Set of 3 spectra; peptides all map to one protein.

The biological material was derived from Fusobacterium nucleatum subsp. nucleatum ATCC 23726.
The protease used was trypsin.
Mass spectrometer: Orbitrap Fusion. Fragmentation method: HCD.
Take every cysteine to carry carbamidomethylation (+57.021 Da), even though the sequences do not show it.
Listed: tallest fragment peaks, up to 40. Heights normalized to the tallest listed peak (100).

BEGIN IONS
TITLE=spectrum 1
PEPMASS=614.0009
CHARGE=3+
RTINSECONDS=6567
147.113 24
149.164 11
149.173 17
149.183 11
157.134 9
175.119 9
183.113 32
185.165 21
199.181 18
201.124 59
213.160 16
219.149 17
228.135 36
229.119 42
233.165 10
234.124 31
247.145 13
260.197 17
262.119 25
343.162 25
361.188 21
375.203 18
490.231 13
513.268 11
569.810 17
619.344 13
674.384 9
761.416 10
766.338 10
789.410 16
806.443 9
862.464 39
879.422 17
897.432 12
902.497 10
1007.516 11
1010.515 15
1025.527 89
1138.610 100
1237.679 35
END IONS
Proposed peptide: LDLNFVIYTSREELK (secure)
Fragment matches: 147.113 y1+; 185.165 int. VI-CO; 201.124 a2+; 213.160 int. VI; 219.149 int. FV-CO; 228.135 int. LN; 229.119 b2+; 234.124 int. NF-CO; 247.145 int. FV; 260.197 y2+; 262.119 int. NF; 343.162 int. DLN; 361.188 int. NFV; 375.203 int. LNF; 490.231 int. DLNF; 513.268 y8++; 569.810 y9++; 619.344 y10++; 674.384 y5+; 761.416 y6+; 806.443 y13++; 862.464 y7+; 1007.516 y8-H2O+; 1025.527 y8+; 1138.610 y9+; 1237.679 y10+

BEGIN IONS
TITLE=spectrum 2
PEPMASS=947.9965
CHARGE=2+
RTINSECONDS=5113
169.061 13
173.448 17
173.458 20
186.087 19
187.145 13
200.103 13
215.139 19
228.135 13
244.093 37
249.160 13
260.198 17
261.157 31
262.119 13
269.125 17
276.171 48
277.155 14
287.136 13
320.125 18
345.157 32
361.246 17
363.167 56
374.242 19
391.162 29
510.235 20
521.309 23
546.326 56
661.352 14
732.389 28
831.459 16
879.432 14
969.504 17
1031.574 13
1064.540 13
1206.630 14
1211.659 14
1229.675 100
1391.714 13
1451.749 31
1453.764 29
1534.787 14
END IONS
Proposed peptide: ADGFFKPTSIVADGQTLK (secure)
Fragment matches: 169.061 b2-H2O+; 244.093 b3+; 260.198 y2+; 269.125 int. GQT-H2O; 287.136 int. GQT; 320.125 int. DGF; 361.246 y3+; 363.167 a4+; 391.162 b4+; 546.326 y5+; 661.352 y6+; 732.389 y7+; 831.459 y8+; 1031.574 y10+; 1064.540 b10+; 1211.659 y12-H2O+; 1229.675 y12+

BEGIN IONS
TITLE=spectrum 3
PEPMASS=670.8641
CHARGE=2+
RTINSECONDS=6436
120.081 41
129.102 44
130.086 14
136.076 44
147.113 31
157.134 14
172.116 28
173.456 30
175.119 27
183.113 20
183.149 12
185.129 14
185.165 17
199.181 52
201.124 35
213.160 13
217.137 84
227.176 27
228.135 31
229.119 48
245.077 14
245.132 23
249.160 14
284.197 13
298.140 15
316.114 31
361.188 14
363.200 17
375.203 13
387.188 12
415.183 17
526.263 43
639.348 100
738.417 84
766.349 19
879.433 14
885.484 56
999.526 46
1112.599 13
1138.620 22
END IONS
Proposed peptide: LDLNFVIYTSR (secure)
Fragment matches: 120.081 imm. F; 136.076 imm. Y; 175.119 y1+; 185.165 int. VI-CO; 201.124 a2+; 213.160 int. VI; 228.135 int. LN; 229.119 b2+; 361.188 int. NFV; 363.200 y3+; 375.203 int. LNF; 526.263 y4+; 639.348 y5+; 738.417 y6+; 885.484 y7+; 999.526 y8+

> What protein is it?
ABC transporter, substrate-binding protein, family 5 (HMPREF0397_1636, D5REK1).

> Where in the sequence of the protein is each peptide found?
ADGFFKPTSIVADGQTLK (136-153), LDLNFVIYTSR (367-377), LDLNFVIYTSREELK (367-381).

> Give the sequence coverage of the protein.
33/526 residues (6%).